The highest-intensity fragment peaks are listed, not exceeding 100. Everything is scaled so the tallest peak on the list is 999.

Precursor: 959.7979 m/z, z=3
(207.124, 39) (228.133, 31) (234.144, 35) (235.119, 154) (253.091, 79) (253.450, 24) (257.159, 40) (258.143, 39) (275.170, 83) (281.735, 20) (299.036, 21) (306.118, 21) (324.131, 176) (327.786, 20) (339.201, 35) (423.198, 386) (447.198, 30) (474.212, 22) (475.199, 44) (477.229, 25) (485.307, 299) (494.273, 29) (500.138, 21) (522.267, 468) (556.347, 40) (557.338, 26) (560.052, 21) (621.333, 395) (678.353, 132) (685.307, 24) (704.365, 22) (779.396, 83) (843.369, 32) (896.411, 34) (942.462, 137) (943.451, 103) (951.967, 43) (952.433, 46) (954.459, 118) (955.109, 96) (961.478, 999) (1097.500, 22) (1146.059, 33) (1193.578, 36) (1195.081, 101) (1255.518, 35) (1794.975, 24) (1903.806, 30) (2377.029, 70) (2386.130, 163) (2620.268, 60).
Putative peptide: QEPHPPAVNDADLSHAQEQQEAPLQK 60%
Neutral mass: 2876.372 Da
Marked peaks:
m/z 257.159: y2-H2O
m/z 258.143: y2-NH3
m/z 275.170: y2
m/z 474.212: b4-H2O
m/z 475.199: b4-NH3
m/z 477.229: b9-NH3^2
m/z 485.307: y4
m/z 556.347: y5
m/z 954.459: y17^2
m/z 1193.578: y22^2
m/z 2386.130: y22
m/z 2620.268: y24

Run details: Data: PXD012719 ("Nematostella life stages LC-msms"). Sample from Nematostella vectensis. Proteins were subjected to digestion with trypsin. MS instrument: Q Exactive. Fragment m/z values are singly charged equivalents where a charge could be assigned, and as recorded otherwise.